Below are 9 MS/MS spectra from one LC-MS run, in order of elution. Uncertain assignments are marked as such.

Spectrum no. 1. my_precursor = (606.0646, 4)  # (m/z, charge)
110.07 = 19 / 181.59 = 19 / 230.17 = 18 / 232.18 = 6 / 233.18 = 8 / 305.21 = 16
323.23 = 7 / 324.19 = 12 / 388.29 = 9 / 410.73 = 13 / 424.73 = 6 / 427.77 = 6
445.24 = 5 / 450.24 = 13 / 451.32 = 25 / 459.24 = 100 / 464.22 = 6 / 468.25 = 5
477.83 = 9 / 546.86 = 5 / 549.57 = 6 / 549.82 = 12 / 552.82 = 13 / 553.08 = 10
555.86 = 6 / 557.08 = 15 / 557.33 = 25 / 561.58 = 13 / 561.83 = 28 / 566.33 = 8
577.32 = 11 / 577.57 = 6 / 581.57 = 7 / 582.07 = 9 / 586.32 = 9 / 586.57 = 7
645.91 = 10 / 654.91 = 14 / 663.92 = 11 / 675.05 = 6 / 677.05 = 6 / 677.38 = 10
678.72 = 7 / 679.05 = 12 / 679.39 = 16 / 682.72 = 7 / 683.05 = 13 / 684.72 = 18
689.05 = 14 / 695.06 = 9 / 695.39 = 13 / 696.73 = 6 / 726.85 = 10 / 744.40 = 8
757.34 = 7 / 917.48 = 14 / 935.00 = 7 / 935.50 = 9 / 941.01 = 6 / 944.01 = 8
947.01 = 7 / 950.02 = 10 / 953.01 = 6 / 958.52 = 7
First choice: [TMTpro]-ARDGGSS[Phospho]PTSS[Phospho]AK[TMTpro]K[TMTpro], low, 55% / [TMTpro]-ARDGGSS[Phospho]PTS[Phospho]SAK[TMTpro]K[TMTpro], very low, 30%
Positional isomers that this scan does not fully resolve.
Observed mass: 2420.229 Da
Labelled peaks (first sequence): {"305.21": "whole tag", "324.19": "b(3)²⁺", "424.73": "b(6)²⁺", "451.32": "y(1)", "459.24": "b(7)-H3PO4²⁺", "477.83": "y(3)²⁺", "552.82": "y(4)-NH3²⁺", "555.86": "y(5)-H3PO4²⁺", "581.57": "prec-H3PO4⁴⁺", "654.91": "y(7)-H3PO4²⁺", "695.39": "y(7)-NH3²⁺", "744.40": "b(5)-NH3", "917.48": "b(7)-H3PO4"}

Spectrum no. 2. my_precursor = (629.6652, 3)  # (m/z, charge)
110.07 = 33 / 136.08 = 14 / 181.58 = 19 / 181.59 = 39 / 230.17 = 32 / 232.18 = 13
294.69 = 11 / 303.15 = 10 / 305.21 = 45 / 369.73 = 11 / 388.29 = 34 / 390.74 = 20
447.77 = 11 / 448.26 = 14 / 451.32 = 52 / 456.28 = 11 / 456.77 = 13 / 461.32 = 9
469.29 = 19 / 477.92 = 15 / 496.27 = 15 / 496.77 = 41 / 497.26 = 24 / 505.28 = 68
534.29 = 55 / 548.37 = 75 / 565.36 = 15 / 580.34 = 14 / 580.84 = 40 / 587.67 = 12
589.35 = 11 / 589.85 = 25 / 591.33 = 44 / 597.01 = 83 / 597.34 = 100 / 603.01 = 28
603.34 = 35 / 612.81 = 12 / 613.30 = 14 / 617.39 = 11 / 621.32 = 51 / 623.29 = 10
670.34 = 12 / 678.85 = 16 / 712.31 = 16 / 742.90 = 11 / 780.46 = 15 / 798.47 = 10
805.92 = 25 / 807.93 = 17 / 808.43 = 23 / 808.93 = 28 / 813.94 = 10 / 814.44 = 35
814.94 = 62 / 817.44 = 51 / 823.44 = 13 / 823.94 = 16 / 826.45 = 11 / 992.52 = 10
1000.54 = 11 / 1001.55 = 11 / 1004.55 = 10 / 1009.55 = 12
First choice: [TMTpro]-RYRNDYS[Phospho]PK[TMTpro], very high, 99%
Modified residues: a TMTpro tag on the N-terminus, phosphorylation on S7 and a TMTpro tag on K9
Chemical formula: C68[13C]14H130N19[15N]4O25P
Calculated monoisotopic mass: 1885.9697 Da
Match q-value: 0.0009
Observed mass: 1885.974 Da
Labelled peaks: {"136.08": "immonium Y", "305.21": "whole tag", "390.74": "b(3)²⁺", "447.77": "b(4)²⁺", "451.32": "y(1)", "461.32": "b(1)", "496.27": "b(5)-H2O²⁺", "496.77": "b(5)-NH3²⁺", "505.28": "b(5)²⁺", "548.37": "y(2)", "597.01": "prec-H3PO4³⁺", "597.34": "prec-H3PO4³⁺+i", "617.39": "y(3)-H3PO4", "621.32": "b(7)-H3PO4²⁺", "780.46": "y(4)-H3PO4", "992.52": "b(5)-NH3", "1009.55": "b(5)"}

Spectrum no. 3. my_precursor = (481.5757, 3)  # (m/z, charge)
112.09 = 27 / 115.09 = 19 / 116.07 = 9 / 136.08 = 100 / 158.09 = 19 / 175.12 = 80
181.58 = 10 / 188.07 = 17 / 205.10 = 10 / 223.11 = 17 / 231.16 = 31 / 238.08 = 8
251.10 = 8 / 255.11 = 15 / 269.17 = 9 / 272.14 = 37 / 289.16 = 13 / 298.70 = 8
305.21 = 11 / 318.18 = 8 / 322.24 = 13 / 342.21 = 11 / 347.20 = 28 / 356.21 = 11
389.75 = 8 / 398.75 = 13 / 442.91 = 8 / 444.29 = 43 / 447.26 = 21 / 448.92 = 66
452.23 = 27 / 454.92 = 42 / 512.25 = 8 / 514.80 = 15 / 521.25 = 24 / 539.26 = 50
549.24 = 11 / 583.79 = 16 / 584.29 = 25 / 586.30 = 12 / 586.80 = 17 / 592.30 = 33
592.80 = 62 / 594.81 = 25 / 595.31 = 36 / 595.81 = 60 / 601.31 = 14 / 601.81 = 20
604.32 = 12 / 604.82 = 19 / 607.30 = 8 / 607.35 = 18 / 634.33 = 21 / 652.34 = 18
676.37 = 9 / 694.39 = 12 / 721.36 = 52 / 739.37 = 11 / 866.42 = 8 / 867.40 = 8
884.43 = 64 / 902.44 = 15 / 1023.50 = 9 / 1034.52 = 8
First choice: [TMTpro]-RYS[Phospho]ISYNR, high, 85% / [TMTpro]-RYSIS[Phospho]YNR, very low, 15%
Positional isomers that this scan does not fully resolve.
Modified residues: a TMTpro tag on the N-terminus and phosphorylation on S3
Chemical formula: C54[13C]7H97N16[15N]2O20P
Calculated monoisotopic mass: 1441.7040 Da
Observed mass: 1441.705 Da
Labelled peaks (first sequence): {"112.09": "immonium R-NH3", "136.08": "immonium Y", "158.09": "y(1)-NH3", "175.12": "y(1)", "223.11": "int SY-CO", "231.16": "b(1)²⁺", "251.10": "int SY", "272.14": "y(2)-NH3", "289.16": "y(2)", "305.21": "whole tag", "347.20": "b(3)-H3PO4²⁺", "447.26": "b(5)-H3PO4²⁺", "448.92": "prec-H3PO4³⁺", "452.23": "y(3)", "521.25": "y(4)-H2O", "539.26": "y(4)", "607.35": "b(2)-NH3", "634.33": "y(5)-H2O", "652.34": "y(5)", "721.36": "y(6)-H3PO4", "884.43": "y(7)-H3PO4"}

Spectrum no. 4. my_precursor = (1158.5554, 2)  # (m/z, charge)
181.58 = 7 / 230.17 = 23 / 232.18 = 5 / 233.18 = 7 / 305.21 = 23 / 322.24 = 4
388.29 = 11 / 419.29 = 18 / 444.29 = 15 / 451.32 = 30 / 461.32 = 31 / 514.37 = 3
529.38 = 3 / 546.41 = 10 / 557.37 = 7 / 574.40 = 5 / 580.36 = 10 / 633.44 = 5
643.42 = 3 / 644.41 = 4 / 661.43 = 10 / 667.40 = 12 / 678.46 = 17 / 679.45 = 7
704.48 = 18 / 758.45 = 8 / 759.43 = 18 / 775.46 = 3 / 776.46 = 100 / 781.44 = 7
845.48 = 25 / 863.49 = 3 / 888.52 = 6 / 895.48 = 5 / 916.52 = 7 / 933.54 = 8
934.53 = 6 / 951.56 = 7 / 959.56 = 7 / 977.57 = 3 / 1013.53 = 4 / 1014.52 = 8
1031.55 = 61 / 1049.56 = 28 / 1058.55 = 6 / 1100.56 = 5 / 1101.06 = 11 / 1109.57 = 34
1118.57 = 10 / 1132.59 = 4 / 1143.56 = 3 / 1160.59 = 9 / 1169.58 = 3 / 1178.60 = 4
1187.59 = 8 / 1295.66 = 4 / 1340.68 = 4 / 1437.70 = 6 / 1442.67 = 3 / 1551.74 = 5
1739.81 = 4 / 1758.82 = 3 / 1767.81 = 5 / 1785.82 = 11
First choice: [TMTpro]-RISDS[Phospho]ADEYNNSEK[TMTpro], very high, 99%
Modified residues: a TMTpro tag on the N-terminus, phosphorylation on S5 and a TMTpro tag on K14
Chemical formula: C81[13C]14H153N22[15N]4O38P
Calculated monoisotopic mass: 2315.0928 Da
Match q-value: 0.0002
Observed mass: 2315.096 Da
Labelled peaks: {"305.21": "whole tag", "451.32": "y(1)", "461.32": "b(1)", "546.41": "a(2)", "557.37": "b(2)-NH3", "574.40": "b(2)", "580.36": "y(2)", "633.44": "a(3)", "643.42": "b(3)-H2O", "644.41": "b(3)-NH3", "661.43": "b(3)", "667.40": "y(3)", "758.45": "b(4)-H2O", "759.43": "b(4)-NH3", "776.46": "b(4)", "781.44": "y(4)", "845.48": "b(5)-H3PO4", "895.48": "y(5)", "916.52": "b(6)-H3PO4", "1031.55": "b(7)-H3PO4", "1058.55": "y(6)", "1109.57": "prec-H3PO4²⁺", "1160.59": "b(8)-H3PO4", "1169.58": "y(7)-H2O", "1187.59": "y(7)", "1437.70": "b(10)-H3PO4", "1442.67": "y(10)-H3PO4", "1551.74": "b(11)-H3PO4", "1767.81": "b(13)-H3PO4"}

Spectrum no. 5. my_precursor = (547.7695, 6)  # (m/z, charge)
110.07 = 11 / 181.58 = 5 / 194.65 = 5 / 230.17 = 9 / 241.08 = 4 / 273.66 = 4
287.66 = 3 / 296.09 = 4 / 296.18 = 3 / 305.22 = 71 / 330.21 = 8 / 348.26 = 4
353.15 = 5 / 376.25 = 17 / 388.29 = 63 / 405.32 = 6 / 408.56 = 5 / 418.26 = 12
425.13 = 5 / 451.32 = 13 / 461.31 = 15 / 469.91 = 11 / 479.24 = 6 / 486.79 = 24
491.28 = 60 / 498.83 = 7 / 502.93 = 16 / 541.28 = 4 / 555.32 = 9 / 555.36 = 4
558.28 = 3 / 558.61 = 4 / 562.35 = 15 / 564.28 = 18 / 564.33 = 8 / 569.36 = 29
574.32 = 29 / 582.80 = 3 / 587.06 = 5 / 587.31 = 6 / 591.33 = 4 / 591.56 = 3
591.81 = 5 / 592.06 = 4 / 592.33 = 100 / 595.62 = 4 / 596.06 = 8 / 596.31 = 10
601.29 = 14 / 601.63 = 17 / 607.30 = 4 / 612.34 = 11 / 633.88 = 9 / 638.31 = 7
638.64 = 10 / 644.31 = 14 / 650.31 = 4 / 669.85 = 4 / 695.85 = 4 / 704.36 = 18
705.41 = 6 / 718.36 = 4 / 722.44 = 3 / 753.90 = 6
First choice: [TMTpro]-ADTLK[TMTpro]EES[Phospho]DVS[Phospho]DNHHNNRK[TMTpro], very high, 99%
Modified residues: a TMTpro tag on the N-terminus, a TMTpro tag on K5, phosphorylation on S8, phosphorylation on S11 and a TMTpro tag on K19
Chemical formula: C112[13C]21H218N34[15N]6O51P2
Calculated monoisotopic mass: 3280.5696 Da
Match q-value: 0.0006
Observed mass: 3280.573 Da
Labelled peaks: {"110.07": "immonium H", "305.22": "whole tag", "348.26": "a(1)", "376.25": "b(1)", "408.56": "y(7)³⁺", "418.26": "y(4)²⁺", "451.32": "y(1)", "486.79": "y(5)²⁺", "491.28": "b(2)", "555.32": "y(6)²⁺", "562.35": "int K[TMTpro]E", "564.33": "a(3)", "569.36": "b(5)²⁺", "574.32": "b(3)-H2O", "592.33": "b(3)", "612.34": "y(7)²⁺", "633.88": "b(6)²⁺", "669.85": "y(8)²⁺", "704.36": "y(9)-H3PO4²⁺", "705.41": "b(4)", "753.90": "y(10)-H3PO4²⁺"}

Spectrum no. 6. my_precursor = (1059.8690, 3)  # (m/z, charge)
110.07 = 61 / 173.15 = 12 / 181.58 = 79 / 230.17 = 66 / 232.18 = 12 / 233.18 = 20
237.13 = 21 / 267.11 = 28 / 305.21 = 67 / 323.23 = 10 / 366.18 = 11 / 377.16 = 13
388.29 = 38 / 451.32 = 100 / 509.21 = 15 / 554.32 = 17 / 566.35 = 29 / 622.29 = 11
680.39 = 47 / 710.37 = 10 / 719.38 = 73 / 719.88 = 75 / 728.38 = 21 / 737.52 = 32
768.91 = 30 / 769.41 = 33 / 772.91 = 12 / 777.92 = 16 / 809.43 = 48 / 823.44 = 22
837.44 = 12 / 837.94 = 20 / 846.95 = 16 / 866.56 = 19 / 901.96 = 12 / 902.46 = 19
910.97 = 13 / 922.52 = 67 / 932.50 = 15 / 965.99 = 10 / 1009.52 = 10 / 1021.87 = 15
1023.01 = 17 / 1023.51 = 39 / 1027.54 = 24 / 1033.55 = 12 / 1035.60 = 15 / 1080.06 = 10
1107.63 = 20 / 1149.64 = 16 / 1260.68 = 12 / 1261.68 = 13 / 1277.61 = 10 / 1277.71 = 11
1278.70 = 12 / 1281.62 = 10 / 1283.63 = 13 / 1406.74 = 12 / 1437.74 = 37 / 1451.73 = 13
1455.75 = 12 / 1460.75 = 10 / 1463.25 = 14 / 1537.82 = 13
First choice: [TMTpro]-K[TMTpro]EGS[Phospho]DNTDVHEQNILENDK[TMTpro], very high, 98%
Modified residues: a TMTpro tag on the N-terminus, a TMTpro tag on K1, phosphorylation on S4 and a TMTpro tag on K19
Chemical formula: C112[13C]21H217N30[15N]6O50P
Calculated monoisotopic mass: 3176.5809 Da
Observed mass: 3176.585 Da
Labelled peaks: {"110.07": "immonium H", "237.13": "int VH", "267.11": "int HE", "305.21": "whole tag", "366.18": "int VHE", "451.32": "y(1)", "509.21": "int HEQN", "554.32": "b(5)-H3PO4²⁺", "566.35": "y(2)", "680.39": "y(3)", "719.38": "b(8)-H3PO4²⁺", "719.88": "b(8)-H3PO4²⁺+i", "737.52": "b(1)", "768.91": "b(9)-H3PO4²⁺", "769.41": "b(9)-H3PO4²⁺+i", "809.43": "y(4)", "837.44": "b(10)-H3PO4²⁺", "837.94": "b(10)-H3PO4²⁺+i", "866.56": "b(2)", "901.96": "b(11)-H3PO4²⁺", "902.46": "b(11)-H3PO4²⁺+i", "922.52": "y(5)", "965.99": "b(12)-H3PO4²⁺", "1023.01": "b(13)-H3PO4²⁺", "1023.51": "b(13)-H3PO4²⁺+i", "1035.60": "y(6)", "1107.63": "b(5)-H3PO4", "1149.64": "y(7)", "1260.68": "y(8)-NH3", "1261.68": "y(8)-NH3+i", "1277.71": "y(8)", "1278.70": "y(8)+i", "1406.74": "y(9)", "1437.74": "b(8)-H3PO4"}

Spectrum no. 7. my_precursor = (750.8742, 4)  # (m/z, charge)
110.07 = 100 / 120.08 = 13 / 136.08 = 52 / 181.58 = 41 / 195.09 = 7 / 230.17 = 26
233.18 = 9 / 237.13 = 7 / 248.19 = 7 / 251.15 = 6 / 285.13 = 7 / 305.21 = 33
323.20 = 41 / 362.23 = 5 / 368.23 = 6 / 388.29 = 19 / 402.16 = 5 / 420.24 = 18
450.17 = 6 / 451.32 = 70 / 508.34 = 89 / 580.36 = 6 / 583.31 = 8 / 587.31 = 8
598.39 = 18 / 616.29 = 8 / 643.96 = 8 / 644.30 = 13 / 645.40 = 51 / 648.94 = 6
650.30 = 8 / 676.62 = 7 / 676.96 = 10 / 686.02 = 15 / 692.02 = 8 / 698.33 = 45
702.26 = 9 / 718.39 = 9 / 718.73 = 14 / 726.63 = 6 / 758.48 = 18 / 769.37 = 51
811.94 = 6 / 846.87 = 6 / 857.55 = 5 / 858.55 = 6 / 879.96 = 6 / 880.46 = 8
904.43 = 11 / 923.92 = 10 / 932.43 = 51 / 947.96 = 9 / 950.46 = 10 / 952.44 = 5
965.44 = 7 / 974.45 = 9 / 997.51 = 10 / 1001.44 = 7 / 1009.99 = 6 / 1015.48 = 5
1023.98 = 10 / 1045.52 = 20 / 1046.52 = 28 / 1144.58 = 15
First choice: [TMTpro]-DYDAYLVHS[Phospho]NEHDTVVLHGK[TMTpro], moderate, 65% / [TMTpro]-DYDAYLVHSNEHDT[Phospho]VVLHGK[TMTpro], very low, 30%
Positional isomers that this scan does not fully resolve.
Observed mass: 2999.468 Da
Labelled peaks (first sequence): {"110.07": "immonium H", "136.08": "immonium Y", "195.09": "int HG", "237.13": "int VH", "251.15": "int LH", "305.21": "whole tag", "323.20": "y(3)²⁺", "420.24": "b(1)", "451.32": "y(1)", "508.34": "y(2)", "583.31": "b(2)", "645.40": "y(3)", "698.33": "b(3)", "758.48": "y(4)", "769.37": "b(4)", "857.55": "y(5)", "879.96": "y(13)-H3PO4²⁺", "880.46": "y(13)-H3PO4²⁺+i", "904.43": "a(5)", "932.43": "b(5)", "1045.52": "b(6)", "1144.58": "b(7)"}

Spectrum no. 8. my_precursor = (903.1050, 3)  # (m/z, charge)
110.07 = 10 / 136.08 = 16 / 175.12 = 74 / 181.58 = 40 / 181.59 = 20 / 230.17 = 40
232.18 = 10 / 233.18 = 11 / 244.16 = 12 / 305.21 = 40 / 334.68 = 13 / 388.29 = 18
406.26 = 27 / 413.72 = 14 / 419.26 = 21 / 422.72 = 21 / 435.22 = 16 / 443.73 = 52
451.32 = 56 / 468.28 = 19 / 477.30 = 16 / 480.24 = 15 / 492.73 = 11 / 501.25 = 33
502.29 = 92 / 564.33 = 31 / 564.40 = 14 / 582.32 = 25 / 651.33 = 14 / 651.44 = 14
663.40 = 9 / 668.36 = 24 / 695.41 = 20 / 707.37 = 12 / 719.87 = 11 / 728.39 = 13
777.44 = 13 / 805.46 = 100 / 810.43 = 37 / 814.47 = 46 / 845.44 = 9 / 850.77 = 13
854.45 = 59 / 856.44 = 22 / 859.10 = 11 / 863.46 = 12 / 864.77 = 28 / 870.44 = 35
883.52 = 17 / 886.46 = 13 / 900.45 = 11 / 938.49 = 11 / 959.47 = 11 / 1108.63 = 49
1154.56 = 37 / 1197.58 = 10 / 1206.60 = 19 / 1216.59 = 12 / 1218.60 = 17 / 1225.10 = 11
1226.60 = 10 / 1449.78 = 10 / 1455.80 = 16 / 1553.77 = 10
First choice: [TMTpro]-YNLDQTDILLDDS[Phospho]NSERRR, low, 55% / [TMTpro]-YNLDQTDILLDDSNS[Phospho]ERRR, low, 45%
Positional isomers that this scan does not fully resolve.
Observed mass: 2706.293 Da
Labelled peaks (first sequence): {"136.08": "immonium Y", "175.12": "y(1)", "244.16": "y(3)²⁺", "305.21": "whole tag", "443.73": "y(7)-H3PO4²⁺", "468.28": "b(1)", "501.25": "y(8)-H3PO4²⁺", "582.32": "b(2)", "695.41": "b(3)", "728.39": "y(12)-H3PO4²⁺", "810.43": "b(4)", "870.44": "prec-H3PO4³⁺", "886.46": "y(7)-H3PO4", "900.45": "y(15)-H3PO4²⁺", "938.49": "b(5)", "1154.56": "b(7)"}

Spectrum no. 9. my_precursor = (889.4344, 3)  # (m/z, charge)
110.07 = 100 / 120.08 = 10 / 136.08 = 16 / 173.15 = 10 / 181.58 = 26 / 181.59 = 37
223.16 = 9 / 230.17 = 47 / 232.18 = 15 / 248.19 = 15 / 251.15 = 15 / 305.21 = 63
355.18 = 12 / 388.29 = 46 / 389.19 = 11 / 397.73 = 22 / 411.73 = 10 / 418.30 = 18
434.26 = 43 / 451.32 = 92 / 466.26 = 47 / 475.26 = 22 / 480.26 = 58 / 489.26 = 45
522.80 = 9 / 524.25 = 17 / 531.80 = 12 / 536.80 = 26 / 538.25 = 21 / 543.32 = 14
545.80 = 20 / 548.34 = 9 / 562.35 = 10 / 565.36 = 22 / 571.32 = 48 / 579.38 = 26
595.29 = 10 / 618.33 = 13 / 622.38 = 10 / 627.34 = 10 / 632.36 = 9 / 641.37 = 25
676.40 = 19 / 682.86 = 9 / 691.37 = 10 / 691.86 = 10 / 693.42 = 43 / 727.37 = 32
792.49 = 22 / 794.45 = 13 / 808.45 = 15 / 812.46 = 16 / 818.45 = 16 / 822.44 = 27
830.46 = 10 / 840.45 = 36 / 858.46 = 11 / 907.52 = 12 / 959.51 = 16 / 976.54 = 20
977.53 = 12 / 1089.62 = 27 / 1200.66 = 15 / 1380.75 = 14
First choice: [TMTpro]-EHSS[Phospho]IHLYQLS[Phospho]DVNQK[TMTpro], low, 55% / [TMTpro]-EHS[Phospho]SIHLYQLS[Phospho]DVNQK[TMTpro], low, 40%
Positional isomers that this scan does not fully resolve.
Observed mass: 2665.281 Da
Labelled peaks (first sequence): {"110.07": "immonium H", "136.08": "immonium Y", "223.16": "int IH-CO", "251.15": "int IH", "305.21": "whole tag", "434.26": "b(1)", "451.32": "y(1)", "489.26": "b(6)-H3PO4²⁺", "538.25": "b(6)²⁺", "543.32": "a(2)", "545.80": "b(7)-H3PO4²⁺", "562.35": "y(2)-NH3", "571.32": "b(2)", "579.38": "y(2)", "627.34": "b(8)-H3PO4²⁺", "676.40": "y(3)-NH3", "691.37": "b(9)-H3PO4²⁺", "691.86": "b(9)-H3PO4²⁺+i", "693.42": "y(3)", "727.37": "b(4)-H3PO4", "792.49": "y(4)", "840.45": "b(5)-H3PO4", "907.52": "y(5)", "976.54": "y(6)-H3PO4", "1089.62": "y(7)-H3PO4", "1380.75": "y(9)-H3PO4"}

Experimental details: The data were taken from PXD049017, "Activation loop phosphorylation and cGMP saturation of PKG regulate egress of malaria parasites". Species sampled: Plasmodium falciparum 3D7. The digestion used trypsin. Instrument: Orbitrap Eclipse (fragmentation by HCD).